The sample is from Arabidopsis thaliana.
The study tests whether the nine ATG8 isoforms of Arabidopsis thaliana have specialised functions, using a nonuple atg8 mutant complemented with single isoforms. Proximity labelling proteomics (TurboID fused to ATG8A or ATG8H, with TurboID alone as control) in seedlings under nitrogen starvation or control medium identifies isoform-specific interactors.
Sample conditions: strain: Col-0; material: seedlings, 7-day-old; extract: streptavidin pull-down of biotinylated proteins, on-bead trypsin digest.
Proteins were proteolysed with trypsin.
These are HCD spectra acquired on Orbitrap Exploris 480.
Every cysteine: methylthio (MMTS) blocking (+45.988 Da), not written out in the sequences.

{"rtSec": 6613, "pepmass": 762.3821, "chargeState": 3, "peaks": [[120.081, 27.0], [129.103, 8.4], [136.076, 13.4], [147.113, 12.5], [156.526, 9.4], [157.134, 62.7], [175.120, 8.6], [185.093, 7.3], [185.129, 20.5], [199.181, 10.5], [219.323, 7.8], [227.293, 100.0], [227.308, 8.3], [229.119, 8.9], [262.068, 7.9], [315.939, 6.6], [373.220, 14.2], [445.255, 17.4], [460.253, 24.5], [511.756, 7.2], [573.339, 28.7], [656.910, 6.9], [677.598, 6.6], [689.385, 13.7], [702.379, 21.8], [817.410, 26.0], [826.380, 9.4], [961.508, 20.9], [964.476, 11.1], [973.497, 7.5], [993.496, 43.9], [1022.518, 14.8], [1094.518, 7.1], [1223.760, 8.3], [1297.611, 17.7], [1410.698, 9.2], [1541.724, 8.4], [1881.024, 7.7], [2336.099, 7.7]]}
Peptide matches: {"AIDPPLHMLGFEFDELSPTR": "confident, 99%"}
Formula: C104H157N25O31S | Matched intensity: 56% | Cleavages seen: 12 of 19 | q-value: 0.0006 | Neutral mass: 2284.124 Da | Stretches of unproven order: A1-I2, P4-H7, G10-E12, P18-T19
Fragment annotation: a2 at 157.134, y17++ at 993.496, y5 at 573.339, immonium F at 120.081, y7 at 817.410, y4 at 460.253, y6 at 702.379, b2 at 185.129, y11 at 1297.611, internal-PPLH at 445.255, y3 at 373.220, internal-PPLHML at 689.385, y8 at 964.476, y12 at 1410.698, internal-ID at 229.119, y1 at 175.120, y13 at 1541.724, internal-SP at 185.093